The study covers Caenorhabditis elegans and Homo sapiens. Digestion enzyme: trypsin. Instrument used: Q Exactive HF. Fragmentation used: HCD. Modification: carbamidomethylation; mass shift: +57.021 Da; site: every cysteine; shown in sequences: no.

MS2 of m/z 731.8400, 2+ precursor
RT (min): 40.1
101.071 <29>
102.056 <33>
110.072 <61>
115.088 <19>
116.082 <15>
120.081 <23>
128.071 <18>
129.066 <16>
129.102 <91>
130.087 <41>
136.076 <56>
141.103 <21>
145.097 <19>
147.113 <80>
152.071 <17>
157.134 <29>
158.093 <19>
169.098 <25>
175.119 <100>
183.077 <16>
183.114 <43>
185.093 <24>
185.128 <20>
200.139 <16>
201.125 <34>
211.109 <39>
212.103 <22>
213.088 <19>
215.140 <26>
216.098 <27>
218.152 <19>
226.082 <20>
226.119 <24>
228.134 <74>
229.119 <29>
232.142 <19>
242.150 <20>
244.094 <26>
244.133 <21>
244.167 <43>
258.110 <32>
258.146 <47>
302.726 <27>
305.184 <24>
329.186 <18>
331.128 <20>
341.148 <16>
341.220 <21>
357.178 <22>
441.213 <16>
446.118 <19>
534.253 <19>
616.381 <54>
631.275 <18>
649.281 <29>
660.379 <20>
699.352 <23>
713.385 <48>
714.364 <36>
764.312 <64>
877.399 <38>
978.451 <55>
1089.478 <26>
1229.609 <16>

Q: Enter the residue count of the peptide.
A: A total of 13 residues.

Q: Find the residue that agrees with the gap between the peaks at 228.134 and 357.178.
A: Delta = 129.044; match: glutamate (E) (residue mass 129.043).

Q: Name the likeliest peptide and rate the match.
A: INEQTLDDNDSAK
Conf.: high, 99%

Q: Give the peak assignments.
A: immonium Q (101.071) | immonium E (102.056) | y1-H2O (129.102) | y1-NH3 (130.087) | y1 (147.113) | a2 (200.139) | y2-NH3 (201.125) | b2-NH3 (211.109) | y2 (218.152) | b2 (228.134) | y3 (305.184) | a3 (329.186) | b3 (357.178) | y5 (534.253) | y6-H2O (631.275) | y6 (649.281) | y7 (764.312) | y8 (877.399) | y9 (978.451) | y10-NH3 (1089.478)

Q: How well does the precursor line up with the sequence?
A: Theory gives m/z 731.8364; the error is then +4.9 ppm.

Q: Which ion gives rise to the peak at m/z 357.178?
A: The peak at m/z 357.178 belongs to b3, i.e. the first 3 residues (INE), charge 1+.